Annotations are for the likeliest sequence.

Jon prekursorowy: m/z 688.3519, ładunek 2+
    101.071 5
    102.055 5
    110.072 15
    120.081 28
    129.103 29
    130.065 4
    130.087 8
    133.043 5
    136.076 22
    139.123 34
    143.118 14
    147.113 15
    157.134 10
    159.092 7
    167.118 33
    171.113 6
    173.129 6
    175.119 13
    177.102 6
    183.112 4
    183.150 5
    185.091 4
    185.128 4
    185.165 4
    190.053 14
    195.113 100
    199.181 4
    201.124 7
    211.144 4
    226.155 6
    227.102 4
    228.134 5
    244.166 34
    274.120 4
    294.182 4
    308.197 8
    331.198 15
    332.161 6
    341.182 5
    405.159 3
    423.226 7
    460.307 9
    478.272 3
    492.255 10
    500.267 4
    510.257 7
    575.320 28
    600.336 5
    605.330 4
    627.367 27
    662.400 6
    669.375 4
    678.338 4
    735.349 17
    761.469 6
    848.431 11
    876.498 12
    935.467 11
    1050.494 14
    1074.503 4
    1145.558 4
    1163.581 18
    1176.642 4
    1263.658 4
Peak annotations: 147.113 [y1], 244.166 [y2], 331.198 [y3], 575.320 [y5], 735.349 [y6], 848.431 [y7], 935.467 [y8], 1050.494 [y9], 1163.581 [y10], 129.103 [y1-H2O], 130.087 [y1-NH3], 226.155 [y2-H2O], 1145.558 [y10-H2O], 195.113 [b2-H2O], 308.197 [b3-H2O], 423.226 [b4-H2O], 510.257 [b5-H2O], 185.128 [a2], 143.118 [int(GL-CO)], 171.113 [int(GL)], 173.129 [int(SL-CO)], 183.112 [int(SL-H2O)], 185.091 [int(SP)], 201.124 [int(SL)], 332.161 [int(PFS)], 405.159 [int(C[Carbamidomethyl]PF)], 120.081 [imm(F)], 133.043 [imm(C(cam))]
Call: [Acetyl]-LGLDSLC[Carbamidomethyl]PFSPK, 0.99
Mods: acetylation on the N-terminus and carbamidomethylation on C7
Molecular formula: C62H98N14O19S
Calculated mass: 1374.6853 Da
From protein: Formimidoyltransferase-cyclodeaminase (FTCD, O95954)
Measured neutral mass: 1374.689 Da

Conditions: Sample origin: Homo sapiens. Conditions of this sample: material: liver tissue; method: LC-MS/MS, Q Exactive HF. Enzyme used for proteolysis: trypsin. Acquired with HCD fragmentation.